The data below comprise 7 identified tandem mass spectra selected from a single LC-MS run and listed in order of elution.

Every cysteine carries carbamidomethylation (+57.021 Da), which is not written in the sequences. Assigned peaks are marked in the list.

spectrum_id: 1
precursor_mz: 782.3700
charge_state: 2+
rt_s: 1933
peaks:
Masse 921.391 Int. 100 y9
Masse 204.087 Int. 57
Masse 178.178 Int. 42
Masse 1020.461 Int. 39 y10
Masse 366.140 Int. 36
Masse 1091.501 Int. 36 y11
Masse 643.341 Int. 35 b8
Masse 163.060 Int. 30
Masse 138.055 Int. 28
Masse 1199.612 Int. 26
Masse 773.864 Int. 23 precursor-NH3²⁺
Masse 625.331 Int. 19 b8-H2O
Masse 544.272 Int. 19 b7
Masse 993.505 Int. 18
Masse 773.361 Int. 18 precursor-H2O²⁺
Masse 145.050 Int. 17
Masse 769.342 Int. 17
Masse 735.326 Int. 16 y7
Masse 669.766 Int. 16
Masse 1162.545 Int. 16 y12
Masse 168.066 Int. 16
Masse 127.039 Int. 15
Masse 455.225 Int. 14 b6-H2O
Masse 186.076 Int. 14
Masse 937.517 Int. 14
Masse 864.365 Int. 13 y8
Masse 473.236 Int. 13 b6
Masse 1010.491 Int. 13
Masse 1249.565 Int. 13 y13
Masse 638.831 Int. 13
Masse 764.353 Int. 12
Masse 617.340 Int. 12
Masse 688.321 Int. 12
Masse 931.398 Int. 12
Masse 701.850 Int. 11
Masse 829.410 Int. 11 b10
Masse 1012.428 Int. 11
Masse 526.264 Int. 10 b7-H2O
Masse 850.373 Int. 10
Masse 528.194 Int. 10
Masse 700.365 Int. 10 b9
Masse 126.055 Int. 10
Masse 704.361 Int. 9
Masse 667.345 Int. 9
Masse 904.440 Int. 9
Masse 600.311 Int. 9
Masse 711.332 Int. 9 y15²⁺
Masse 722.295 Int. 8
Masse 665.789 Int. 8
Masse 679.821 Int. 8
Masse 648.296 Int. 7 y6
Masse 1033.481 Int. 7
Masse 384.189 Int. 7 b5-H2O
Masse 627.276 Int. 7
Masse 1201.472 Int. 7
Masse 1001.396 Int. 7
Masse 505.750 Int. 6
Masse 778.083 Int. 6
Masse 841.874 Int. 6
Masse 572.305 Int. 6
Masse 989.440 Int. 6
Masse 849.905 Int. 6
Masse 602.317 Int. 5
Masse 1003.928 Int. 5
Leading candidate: AAATSAAVGESADSEAR
How sure: near certain
Precursor error: +5.2 ppm
Matched intensity: 41%
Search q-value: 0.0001
Measured neutral mass: 1562.725 Da

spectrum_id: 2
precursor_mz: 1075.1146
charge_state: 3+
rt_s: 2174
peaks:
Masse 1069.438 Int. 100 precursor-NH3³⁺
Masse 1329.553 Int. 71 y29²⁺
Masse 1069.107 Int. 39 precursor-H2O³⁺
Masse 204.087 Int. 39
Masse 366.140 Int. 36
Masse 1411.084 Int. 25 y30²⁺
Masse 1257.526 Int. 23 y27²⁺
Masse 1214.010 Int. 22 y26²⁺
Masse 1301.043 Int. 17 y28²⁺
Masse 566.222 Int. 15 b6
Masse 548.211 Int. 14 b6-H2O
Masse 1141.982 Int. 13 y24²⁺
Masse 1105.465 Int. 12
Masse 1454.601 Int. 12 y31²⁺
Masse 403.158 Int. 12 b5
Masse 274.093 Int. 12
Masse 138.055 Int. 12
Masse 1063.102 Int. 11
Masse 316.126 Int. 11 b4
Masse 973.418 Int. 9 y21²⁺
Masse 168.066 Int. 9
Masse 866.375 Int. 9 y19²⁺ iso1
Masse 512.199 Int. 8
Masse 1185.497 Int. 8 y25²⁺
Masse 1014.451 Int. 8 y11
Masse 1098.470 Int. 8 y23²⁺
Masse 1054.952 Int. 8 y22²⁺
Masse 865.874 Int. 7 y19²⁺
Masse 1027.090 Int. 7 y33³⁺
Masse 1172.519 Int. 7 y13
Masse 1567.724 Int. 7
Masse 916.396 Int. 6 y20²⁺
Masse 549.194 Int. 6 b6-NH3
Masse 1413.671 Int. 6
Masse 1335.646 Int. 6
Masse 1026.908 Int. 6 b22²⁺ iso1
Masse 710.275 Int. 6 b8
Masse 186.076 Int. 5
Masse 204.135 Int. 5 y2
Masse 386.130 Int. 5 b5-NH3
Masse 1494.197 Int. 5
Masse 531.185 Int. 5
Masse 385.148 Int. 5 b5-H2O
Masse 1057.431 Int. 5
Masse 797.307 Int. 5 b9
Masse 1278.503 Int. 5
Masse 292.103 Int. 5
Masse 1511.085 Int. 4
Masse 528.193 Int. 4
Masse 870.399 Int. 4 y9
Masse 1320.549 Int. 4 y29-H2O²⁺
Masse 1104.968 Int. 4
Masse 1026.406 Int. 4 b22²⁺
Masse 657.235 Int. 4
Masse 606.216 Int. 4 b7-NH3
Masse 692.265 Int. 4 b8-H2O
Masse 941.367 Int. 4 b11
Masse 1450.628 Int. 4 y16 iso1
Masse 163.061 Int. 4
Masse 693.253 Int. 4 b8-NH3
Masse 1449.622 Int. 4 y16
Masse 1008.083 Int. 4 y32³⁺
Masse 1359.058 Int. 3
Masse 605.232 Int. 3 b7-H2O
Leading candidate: SGGNSYGSSGSSSYNTGSHGGYGTGSGGSSSYQGK
How sure: near certain
Precursor error: +7.0 ppm
Matched intensity: 72%
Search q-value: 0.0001
Measured neutral mass: 3222.322 Da

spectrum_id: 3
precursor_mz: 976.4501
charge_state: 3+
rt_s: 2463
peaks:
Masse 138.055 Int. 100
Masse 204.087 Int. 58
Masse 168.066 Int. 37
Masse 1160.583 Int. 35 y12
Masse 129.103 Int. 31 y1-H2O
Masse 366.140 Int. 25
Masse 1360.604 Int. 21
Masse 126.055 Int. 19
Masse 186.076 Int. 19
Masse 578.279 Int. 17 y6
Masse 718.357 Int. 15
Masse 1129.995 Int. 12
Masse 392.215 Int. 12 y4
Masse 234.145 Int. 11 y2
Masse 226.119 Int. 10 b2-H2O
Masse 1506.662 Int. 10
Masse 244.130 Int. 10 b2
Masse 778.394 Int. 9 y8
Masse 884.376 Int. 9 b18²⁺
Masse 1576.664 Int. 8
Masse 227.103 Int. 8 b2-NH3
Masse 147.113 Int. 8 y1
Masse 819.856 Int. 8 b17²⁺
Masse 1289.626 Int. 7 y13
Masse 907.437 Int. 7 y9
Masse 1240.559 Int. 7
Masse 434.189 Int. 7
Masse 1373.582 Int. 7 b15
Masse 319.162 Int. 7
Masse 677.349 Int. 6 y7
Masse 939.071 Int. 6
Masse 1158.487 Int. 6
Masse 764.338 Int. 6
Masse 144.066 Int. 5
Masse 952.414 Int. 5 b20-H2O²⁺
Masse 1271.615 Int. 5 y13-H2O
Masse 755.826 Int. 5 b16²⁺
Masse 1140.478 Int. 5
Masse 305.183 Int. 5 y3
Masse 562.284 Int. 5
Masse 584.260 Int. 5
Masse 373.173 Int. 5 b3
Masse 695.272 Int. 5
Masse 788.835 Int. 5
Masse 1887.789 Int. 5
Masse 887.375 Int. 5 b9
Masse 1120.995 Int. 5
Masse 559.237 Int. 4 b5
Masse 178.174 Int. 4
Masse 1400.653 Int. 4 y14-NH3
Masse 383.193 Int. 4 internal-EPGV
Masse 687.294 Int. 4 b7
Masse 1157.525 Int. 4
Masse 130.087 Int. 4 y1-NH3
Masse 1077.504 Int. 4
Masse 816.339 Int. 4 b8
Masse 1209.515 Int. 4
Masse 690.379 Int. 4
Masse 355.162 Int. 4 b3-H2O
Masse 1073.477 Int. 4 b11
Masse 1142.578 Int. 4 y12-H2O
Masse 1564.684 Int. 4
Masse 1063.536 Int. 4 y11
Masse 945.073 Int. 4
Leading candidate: KDEGEGAEASVGAGDHQEPGVETVGESASK
How sure: near certain
Precursor error: +7.5 ppm
Matched intensity: 38%
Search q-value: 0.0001
Measured neutral mass: 2926.328 Da

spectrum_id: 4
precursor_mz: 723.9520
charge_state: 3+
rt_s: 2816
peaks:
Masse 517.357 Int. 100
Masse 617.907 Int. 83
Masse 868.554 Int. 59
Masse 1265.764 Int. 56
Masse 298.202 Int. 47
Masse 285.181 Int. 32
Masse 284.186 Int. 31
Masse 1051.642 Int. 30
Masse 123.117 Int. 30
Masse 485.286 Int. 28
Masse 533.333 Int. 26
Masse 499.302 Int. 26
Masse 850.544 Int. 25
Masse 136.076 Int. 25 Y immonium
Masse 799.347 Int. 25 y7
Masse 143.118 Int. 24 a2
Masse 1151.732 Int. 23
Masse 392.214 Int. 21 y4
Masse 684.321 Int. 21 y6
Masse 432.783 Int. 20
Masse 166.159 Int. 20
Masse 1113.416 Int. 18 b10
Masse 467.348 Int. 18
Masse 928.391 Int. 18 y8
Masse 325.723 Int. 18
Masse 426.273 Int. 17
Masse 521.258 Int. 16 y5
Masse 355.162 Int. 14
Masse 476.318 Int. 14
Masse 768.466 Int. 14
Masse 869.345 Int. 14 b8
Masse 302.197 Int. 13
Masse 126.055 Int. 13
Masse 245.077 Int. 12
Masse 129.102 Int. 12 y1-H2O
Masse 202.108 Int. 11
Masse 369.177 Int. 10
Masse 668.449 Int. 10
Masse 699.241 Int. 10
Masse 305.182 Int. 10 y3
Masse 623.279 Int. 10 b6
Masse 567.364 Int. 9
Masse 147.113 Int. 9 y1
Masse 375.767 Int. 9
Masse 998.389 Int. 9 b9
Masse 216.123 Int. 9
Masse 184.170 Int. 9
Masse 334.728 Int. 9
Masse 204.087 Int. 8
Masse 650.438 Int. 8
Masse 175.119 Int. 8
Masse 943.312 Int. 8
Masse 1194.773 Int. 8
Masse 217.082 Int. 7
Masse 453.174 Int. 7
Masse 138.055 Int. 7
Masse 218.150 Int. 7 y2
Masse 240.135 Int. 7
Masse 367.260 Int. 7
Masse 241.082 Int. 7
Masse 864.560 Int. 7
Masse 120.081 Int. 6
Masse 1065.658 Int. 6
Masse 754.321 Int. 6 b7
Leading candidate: GLGEHEMDEDEEDYESSAK
How sure: near certain
Precursor error: +0.6 ppm
Matched intensity: 20%
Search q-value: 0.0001
Measured neutral mass: 2168.834 Da

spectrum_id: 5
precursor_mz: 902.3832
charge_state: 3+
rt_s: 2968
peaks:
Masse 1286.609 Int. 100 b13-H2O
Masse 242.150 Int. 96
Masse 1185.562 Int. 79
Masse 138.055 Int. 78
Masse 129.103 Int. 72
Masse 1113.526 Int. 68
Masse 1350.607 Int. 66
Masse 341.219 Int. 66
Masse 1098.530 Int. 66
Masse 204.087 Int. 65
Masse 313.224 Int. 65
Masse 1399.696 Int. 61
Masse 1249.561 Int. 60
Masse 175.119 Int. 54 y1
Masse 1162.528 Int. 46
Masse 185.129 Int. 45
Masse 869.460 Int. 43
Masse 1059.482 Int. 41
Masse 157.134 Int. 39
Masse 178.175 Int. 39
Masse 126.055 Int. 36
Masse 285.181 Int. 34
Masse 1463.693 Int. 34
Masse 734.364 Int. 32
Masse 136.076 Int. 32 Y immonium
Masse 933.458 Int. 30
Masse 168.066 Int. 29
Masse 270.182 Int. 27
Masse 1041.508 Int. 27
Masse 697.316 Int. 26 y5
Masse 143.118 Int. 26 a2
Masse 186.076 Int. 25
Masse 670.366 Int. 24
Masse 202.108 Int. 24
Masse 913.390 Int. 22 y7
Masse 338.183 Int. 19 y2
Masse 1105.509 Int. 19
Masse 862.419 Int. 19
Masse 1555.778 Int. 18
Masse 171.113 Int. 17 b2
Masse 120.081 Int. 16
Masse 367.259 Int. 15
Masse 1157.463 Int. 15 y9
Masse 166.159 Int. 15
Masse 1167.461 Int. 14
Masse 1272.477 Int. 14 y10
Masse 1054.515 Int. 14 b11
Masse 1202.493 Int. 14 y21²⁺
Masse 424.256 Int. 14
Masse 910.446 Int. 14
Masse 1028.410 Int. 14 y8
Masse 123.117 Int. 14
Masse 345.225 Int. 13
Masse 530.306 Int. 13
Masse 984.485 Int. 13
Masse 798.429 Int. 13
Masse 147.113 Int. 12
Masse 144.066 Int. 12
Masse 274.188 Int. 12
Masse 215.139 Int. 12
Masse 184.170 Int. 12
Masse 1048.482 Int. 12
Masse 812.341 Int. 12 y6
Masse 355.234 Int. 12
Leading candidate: GLMAGGRPEGQYSEDEDTDTEEYR
How sure: very likely
Precursor error: +3.1 ppm
Matched intensity: 18%
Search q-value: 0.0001
Measured neutral mass: 2704.128 Da

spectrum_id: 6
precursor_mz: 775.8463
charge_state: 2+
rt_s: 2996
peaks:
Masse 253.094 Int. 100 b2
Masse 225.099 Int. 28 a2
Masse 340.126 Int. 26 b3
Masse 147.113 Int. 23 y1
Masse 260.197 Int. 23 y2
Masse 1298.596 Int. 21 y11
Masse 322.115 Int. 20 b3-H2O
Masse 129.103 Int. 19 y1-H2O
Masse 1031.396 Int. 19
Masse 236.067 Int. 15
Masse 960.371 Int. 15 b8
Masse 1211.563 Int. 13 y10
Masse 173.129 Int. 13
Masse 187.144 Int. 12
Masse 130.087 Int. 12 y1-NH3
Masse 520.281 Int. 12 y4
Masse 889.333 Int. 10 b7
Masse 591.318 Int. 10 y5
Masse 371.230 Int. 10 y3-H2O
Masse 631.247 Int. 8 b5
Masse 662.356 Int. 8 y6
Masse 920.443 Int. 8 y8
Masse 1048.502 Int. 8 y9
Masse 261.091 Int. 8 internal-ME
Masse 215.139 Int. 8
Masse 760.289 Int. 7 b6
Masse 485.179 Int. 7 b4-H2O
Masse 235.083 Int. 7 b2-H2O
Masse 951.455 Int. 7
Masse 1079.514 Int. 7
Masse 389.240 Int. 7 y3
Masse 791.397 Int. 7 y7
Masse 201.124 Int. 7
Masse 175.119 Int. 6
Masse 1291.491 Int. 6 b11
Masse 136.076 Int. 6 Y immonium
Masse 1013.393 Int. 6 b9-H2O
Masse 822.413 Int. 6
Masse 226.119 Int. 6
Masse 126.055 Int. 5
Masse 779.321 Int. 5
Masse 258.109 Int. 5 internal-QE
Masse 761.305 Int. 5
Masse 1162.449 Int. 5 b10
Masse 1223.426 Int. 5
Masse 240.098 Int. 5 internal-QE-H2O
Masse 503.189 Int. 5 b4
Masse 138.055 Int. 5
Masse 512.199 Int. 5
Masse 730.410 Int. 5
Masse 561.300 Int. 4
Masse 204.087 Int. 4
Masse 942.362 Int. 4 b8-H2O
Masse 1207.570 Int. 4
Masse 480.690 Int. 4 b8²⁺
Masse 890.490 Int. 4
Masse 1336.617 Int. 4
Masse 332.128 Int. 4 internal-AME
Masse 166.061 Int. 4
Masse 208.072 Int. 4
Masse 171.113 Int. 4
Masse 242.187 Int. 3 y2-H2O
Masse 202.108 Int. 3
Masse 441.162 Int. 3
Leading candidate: DHSYQEEAAMELK
How sure: near certain
Precursor error: +4.0 ppm
Matched intensity: 73%
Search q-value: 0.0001
Measured neutral mass: 1549.678 Da
Likely co-fragmented peptide: TLEQQENFSEVAR, charge 2, m/z 775.88; its peaks: y1 175.12, b2 215.14, y5 561.30, y7 822.41, y8 951.46, y9 1079.51, y10 1207.57, y11 1336.62

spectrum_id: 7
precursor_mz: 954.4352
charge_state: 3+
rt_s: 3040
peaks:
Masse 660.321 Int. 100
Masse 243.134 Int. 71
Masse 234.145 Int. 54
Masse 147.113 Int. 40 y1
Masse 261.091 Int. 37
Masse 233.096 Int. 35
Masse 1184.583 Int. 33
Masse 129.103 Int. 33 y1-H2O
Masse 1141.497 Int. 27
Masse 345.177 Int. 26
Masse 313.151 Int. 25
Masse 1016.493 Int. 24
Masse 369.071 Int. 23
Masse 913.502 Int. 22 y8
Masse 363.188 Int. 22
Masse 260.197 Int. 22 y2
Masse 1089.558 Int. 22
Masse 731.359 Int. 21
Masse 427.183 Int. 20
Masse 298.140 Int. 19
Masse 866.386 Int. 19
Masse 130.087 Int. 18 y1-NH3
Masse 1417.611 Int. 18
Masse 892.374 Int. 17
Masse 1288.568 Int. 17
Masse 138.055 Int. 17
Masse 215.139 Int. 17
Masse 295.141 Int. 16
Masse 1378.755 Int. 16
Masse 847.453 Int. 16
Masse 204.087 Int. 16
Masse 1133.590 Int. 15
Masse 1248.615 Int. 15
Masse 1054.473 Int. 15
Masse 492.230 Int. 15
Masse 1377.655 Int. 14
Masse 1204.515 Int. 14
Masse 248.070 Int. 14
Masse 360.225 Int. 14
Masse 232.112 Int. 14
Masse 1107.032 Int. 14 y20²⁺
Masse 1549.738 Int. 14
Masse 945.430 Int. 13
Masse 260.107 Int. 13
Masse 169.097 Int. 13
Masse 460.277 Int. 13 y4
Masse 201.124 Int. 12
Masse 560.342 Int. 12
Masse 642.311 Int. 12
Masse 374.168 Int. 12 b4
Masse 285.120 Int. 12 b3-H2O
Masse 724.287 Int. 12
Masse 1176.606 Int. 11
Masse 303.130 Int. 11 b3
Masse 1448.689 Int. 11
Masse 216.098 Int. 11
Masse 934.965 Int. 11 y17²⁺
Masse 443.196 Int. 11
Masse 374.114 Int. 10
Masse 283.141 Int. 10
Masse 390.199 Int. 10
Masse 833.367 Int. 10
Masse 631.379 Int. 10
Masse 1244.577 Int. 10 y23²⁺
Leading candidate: SSQASGMSEQASATCPPRDPEQVAELK
How sure: very likely
Precursor error: -4.5 ppm
Matched intensity: 17%
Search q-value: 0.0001
Measured neutral mass: 2860.284 Da

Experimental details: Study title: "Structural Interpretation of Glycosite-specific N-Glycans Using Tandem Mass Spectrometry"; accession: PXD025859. The digesting enzyme was trypsin. How were the spectra acquired? On Orbitrap Fusion Lumos, using HCD.